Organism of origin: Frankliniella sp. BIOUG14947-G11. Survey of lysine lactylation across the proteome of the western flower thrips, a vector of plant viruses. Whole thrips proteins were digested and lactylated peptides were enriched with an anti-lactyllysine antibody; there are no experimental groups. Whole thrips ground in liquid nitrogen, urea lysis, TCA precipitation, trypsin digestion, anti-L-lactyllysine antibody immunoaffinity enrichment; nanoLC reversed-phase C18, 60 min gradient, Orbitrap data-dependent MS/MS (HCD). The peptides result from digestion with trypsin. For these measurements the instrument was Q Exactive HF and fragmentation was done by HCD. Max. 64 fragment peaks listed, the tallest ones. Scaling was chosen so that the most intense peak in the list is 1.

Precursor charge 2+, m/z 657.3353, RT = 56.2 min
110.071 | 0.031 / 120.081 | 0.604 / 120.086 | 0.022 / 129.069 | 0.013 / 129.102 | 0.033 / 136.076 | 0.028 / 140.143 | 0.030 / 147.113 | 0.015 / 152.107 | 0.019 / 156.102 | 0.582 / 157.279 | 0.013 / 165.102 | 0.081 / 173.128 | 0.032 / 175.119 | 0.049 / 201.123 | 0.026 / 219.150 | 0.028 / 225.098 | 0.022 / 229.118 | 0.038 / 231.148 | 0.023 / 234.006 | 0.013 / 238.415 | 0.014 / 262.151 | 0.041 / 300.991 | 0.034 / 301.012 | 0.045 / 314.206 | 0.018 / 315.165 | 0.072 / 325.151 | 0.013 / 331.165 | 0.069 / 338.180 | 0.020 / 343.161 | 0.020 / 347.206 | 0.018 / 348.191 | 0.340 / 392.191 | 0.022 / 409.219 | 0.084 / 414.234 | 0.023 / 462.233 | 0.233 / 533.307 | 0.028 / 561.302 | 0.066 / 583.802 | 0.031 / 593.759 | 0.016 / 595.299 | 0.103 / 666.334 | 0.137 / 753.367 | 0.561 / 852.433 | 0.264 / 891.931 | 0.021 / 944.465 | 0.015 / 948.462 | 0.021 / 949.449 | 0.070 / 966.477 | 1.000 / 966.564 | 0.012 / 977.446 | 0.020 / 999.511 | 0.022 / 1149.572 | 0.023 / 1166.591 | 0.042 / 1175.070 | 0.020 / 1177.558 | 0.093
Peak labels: y1+ +R = 175.119 | y2+ +S = 262.151 | y3+ +F = 409.219 | y4+ +W = 595.299 | y5+ +A = 666.334 | y6+ +S = 753.367 | y7+ +V = 852.433 | y8+ +N = 966.477 | y9+ +K(lac) = 1166.591 | y9++ = 583.802 | b2+ +FK(lac) = 348.191 | b3+ +N = 462.233 | b4+ +V = 561.302 | y3-NH3+ = 392.191 | y8-H2O+ = 948.462 | y8-NH3+ = 949.449 | y9-NH3+ = 1149.572 | b2-NH3+ = 331.165 | a4+ = 533.307 | int(K(lac)N) = 315.165 | int(K(lac)NV) = 414.234 | Imm-F = 120.081
Plausible peptides: {"FK(lac)NVSAWFSR": "fairly high, 90%"}
Bond coverage: 9 of 9; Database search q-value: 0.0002; Observed mass: 1312.656 Da